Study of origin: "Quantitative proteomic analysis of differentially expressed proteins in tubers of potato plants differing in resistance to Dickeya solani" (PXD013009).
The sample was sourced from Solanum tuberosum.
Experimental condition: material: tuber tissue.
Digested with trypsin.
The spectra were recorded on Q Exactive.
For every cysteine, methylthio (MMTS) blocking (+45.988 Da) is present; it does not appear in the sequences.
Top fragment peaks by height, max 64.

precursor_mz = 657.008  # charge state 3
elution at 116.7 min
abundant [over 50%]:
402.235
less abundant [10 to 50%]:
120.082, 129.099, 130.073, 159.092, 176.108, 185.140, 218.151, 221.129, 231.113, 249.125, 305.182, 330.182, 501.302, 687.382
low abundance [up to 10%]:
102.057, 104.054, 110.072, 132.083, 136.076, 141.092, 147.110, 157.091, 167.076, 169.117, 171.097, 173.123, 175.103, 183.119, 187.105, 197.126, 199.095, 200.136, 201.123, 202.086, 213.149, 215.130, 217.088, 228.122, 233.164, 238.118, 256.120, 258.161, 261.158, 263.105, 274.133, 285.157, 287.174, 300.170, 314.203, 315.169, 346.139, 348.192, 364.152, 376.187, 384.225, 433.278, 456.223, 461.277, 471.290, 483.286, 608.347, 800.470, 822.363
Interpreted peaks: y4 = 402.235 | imm F = 120.082 | imm W = 159.092 | y5 = 501.302 | b3-18 = 330.182 | b2-18 = 231.113 | y6 = 687.382 | a2 = 221.129 | b2 = 249.125 | y2 = 218.151 | y3 = 305.182 | y1 = 147.110 | y4-18 = 384.225 | y2-17 = 201.123 | b3 = 348.192 | int(SNL) = 315.169 | int(IF-28) = 233.164 | b4 = 461.277 | a4 = 433.278 | int(FD) = 263.105 | y7 = 800.470 | y3-18 = 287.174 | y5-18 = 483.286 | int(IF) = 261.158 | int(LW) = 300.170 | int(GSSN) = 346.139 | int(FDT) = 364.152 | int(IFD) = 376.187 | b5 = 608.347
Suggested sequence: FTVIFDTGSSNLWVPSAK
Probability correct: 99%
Matched intensity: 69%
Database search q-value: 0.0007
Precursor neutral mass: 1968.002 Da